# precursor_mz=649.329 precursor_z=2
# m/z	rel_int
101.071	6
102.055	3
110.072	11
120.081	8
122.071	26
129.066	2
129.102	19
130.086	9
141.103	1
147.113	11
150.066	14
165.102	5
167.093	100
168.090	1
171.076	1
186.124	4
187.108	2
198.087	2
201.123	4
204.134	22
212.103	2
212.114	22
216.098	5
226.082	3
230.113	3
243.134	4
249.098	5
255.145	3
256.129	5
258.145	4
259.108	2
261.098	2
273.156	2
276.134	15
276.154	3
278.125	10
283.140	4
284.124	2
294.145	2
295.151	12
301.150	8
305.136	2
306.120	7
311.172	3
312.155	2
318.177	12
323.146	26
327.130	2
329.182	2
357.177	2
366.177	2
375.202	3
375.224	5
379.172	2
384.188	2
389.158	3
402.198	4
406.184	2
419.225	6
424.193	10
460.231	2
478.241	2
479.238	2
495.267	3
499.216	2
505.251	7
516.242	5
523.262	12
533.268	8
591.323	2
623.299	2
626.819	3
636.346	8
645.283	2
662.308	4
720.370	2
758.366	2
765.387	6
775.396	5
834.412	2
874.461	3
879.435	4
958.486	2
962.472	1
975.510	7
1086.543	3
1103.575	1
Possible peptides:
1. (cam)-HQTVLENTNGK, leaning
2. H(cam)QTVLENTNGK, doubtful
Explained peaks, taking the likeliest candidate: {"147.113": "y1", "204.134": "y2", "318.177": "y3", "419.225": "y4", "533.268": "y5", "662.308": "y6", "775.396": "y7", "874.461": "y8", "975.510": "y9", "1103.575": "y10", "323.146": "b2", "424.193": "b3", "523.262": "b4", "636.346": "b5", "765.387": "b6", "879.435": "b7", "129.102": "y1-H2O", "130.086": "y1-NH3", "186.124": "y2-H2O", "187.108": "y2-NH3", "301.150": "y3-NH3", "402.198": "y4-NH3", "516.242": "y5-NH3", "645.283": "y6-NH3", "758.366": "y7-NH3", "958.486": "y9-NH3", "1086.543": "y10-NH3", "305.136": "b2-H2O", "306.120": "b2-NH3", "406.184": "b3-H2O", "505.251": "b4-H2O", "962.472": "b8-H2O", "167.093": "a1", "295.151": "a2", "495.267": "a4", "198.087": "int. NT-H2O", "201.123": "int. TV", "212.103": "int. QT-H2O", "216.098": "int. NT", "230.113": "int. QT", "243.134": "int. LE", "311.172": "int. QTV-H2O", "329.182": "int. QTV", "357.177": "int. LEN", "101.071": "immonium Q", "102.055": "immonium E", "110.072": "immonium H"}

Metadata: The sample derives from Rattus norvegicus. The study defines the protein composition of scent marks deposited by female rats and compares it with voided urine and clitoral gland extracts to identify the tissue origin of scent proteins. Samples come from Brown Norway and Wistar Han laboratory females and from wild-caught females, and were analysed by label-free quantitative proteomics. Sample conditions: method: nanoLC-MS/MS, data-dependent acquisition, label-free. The enzyme used for digestion was trypsin.